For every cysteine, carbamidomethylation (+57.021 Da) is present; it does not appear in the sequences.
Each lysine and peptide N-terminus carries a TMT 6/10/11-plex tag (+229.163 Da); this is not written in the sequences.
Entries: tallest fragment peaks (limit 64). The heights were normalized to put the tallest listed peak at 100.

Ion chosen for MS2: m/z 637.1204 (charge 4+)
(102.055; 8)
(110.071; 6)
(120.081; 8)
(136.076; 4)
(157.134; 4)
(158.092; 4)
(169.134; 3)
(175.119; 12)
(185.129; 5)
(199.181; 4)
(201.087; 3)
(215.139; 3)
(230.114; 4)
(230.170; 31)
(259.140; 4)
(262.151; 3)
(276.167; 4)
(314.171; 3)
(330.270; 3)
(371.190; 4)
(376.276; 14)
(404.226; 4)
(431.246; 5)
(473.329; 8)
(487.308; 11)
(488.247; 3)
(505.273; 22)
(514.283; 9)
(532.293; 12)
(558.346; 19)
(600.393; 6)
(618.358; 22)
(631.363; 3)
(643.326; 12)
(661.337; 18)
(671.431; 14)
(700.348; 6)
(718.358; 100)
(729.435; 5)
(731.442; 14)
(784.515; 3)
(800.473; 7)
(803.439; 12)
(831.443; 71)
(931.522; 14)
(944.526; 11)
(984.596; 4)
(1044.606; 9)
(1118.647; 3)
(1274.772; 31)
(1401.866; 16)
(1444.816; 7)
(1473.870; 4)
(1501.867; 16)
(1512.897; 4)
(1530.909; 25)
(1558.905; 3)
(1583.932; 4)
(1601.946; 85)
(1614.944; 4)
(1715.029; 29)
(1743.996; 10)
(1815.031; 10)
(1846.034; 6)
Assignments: imm(E) at 102.06 | internal LA-CO at 157.13 | y1-NH3 at 158.09 | y1 at 175.12 | internal LA at 185.13 | internal AE at 201.09 | internal IT at 215.14 | internal TQ at 230.11 | whole tag at 230.17 | y2-NH3 at 259.14 | y2 at 276.17 | internal LAE at 314.17 | y3 at 404.23 | b3 at 431.25 | internal EK at 487.31 | y4-NH3 at 488.25 | y4 at 505.27 | b4-H2O at 514.28 | b4 at 532.29 | internal AEK at 558.35 | internal EKL at 600.39 | y5 at 618.36 | b5-H2O at 643.33 | b5 at 661.34 | internal LAEK at 671.43 | b6-H2O at 700.35 | b6 at 718.36 | internal EKLE at 729.44 | y6 at 731.44 | b7 at 831.44 | y8 at 931.52 | b8 at 944.53 | y9 at 1044.61 | y10 at 1401.87 | a11 at 1473.87 | b11 at 1501.87 | y11-H2O at 1512.90 | y11 at 1530.91 | y12-H2O at 1583.93 | y12 at 1601.95 | b12 at 1614.94 | y13 at 1715.03 | b13 at 1744.00 | b14 at 1815.03
Leading candidate: SGGTEGLLAEKLEALITQTR, probability 0.99
Modifications: only the fixed ones; Chemical formula: C105[13C]8H195N27[15N]2O36; Mass error: -0.1 ppm; Bond coverage: 17 of 19; Source protein: Signal recognition particle subunit SRP68 (SRP68, Q9UHB9); Location: 267-286; Species: Homo sapiens; Measured neutral mass: 2544.452 Da; Residues the ladder does not order: S1-G3

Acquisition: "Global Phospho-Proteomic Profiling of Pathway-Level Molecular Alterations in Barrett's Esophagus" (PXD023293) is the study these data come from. The biological material was derived from Homo sapiens. Experimental condition: material: esophageal biopsy; multiplexed: Barrett's esophagus, paired adjacent normal and non-Barrett's control biopsies. The proteins underwent trypsin digestion. MS/MS acquired on Q Exactive HF-X. Multiply charged fragments may be listed at their singly charged m/z, since the data were charge-deconvoluted.